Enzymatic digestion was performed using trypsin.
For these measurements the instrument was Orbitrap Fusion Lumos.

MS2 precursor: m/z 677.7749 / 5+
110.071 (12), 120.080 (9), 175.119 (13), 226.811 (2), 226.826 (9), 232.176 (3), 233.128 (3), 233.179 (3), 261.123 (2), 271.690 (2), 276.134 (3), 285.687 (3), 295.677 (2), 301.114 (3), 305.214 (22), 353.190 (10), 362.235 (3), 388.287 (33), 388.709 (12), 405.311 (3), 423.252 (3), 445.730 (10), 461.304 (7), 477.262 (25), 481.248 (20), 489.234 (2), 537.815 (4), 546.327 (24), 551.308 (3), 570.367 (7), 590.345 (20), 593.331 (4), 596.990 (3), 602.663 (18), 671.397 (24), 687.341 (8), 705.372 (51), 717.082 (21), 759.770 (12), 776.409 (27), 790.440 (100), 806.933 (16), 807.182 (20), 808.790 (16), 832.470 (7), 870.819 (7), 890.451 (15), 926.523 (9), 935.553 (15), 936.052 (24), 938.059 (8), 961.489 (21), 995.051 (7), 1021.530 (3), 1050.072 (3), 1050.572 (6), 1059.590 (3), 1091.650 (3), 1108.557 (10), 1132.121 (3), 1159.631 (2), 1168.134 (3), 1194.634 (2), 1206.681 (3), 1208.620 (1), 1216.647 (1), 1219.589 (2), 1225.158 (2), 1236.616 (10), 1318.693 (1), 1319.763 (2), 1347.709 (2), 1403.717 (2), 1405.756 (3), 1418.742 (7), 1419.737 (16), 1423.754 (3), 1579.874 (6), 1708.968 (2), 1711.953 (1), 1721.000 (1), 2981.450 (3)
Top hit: (+304.21)-GDIDANAFQHK(+304.21)PYLDQQLK(+304.21)DR (moderate) / (+304.21)-GDIDANAFQHK(+304.21)PYLDQQIK(+304.21)DR (very low)
I/L variants: identical fragment masses.
Precursor neutral mass: 3383.838 Da
Peak identities under the best match: y1 175.119, y6 1091.650, y6^2 546.327, y7 1206.681, y8 1319.763, y10 1579.874, y10^2 790.440, y11^3 671.397, y12^3 717.082, y13^3 759.770, y14^3 808.790, y15^3 832.470, b1 362.235, b2 477.262, b3 590.345, b4 705.372, b5 776.409, b6 890.451, b7 961.489, b8 1108.557, b9 1236.616, b10^2 687.341, b11^3 602.663, y6-NH3^2 537.815, b9-NH3 1219.589, a9 1208.620, PY-CO internal 233.128, PY internal 261.123, FQ internal 276.134, DAN internal 301.114, PYLD internal 489.234, HK(+304.21) internal 570.367, Imm-H 110.071, Imm-F 120.080, cleaved tag 305.214